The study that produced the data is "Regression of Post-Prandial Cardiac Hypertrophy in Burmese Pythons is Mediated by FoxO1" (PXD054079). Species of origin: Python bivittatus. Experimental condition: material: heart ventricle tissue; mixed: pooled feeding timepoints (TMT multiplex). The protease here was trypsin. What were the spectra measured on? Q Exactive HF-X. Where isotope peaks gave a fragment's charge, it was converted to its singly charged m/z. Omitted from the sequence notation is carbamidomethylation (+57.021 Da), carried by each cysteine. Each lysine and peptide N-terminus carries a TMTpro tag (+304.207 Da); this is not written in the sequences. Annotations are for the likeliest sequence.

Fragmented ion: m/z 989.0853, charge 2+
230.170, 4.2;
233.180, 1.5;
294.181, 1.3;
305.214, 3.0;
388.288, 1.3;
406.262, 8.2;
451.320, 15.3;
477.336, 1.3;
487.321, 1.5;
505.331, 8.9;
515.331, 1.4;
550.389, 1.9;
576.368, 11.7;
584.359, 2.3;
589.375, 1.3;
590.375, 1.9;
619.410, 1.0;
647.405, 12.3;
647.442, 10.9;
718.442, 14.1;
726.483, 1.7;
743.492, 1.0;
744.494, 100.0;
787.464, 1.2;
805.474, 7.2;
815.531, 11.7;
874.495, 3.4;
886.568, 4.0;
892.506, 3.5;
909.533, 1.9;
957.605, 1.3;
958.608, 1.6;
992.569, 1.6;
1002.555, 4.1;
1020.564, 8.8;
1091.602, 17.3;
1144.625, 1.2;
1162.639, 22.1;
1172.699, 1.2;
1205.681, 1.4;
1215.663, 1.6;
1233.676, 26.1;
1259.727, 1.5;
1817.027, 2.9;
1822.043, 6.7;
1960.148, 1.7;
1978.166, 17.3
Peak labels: 451.320 = y(1)+ +K | 550.389 = y(2)+ +V | 647.442 = y(3)+ +P | 744.494 = y(4)+ +P | 815.531 = y(5)+ +A | 886.568 = y(6)+ +A | 957.605 = y(7)+ +A | 1172.699 = y(9)+ +SQ | 1259.727 = y(10)+ +S | 406.262 = b(1)+ +T | 505.331 = b(2)+ +V | 576.368 = b(3)+ +A | 647.405 = b(4)+ +A | 718.442 = b(5)+ +A | 805.474 = b(6)+ +S | 892.506 = b(7)+ +S | 1020.564 = b(8)+ +Q | 1091.602 = b(9)+ +A | 1162.639 = b(10)+ +A | 1233.676 = b(11)+ +A | 726.483 = y(4)-H2O+ | 487.321 = b(2)-H2O+ | 787.464 = b(6)-H2O+ | 874.495 = b(7)-H2O+ | 1002.555 = b(8)-H2O+ | 1144.625 = b(10)-H2O+ | 1215.663 = b(11)-H2O+ | 477.336 = a(2)+ | 619.410 = a(4)+ | 992.569 = a(8)+ | 1205.681 = a(11)+ | 294.181 = internal PPV | 305.214 = whole tag | 958.608 = y(7)+ M+1
Candidate: TVAAASSQAAAPPVK
Chance of being right: 99%
Other possibilities: none
Mods: only the fixed ones
Chemical formula: C75[13C]14H151N19[15N]4O26
Precursor error: +0.4 ppm
Share of listed intensity explained: 87%
Bond coverage: 14 of 14
Protein match: Acetyltransferase component of pyruvate dehydrogenase complex (DLAT, A0A9F5ITD0)
Location: 229-243
Taxon: Python bivittatus
Termini: one end was not made by the enzyme
Order taken from the database: none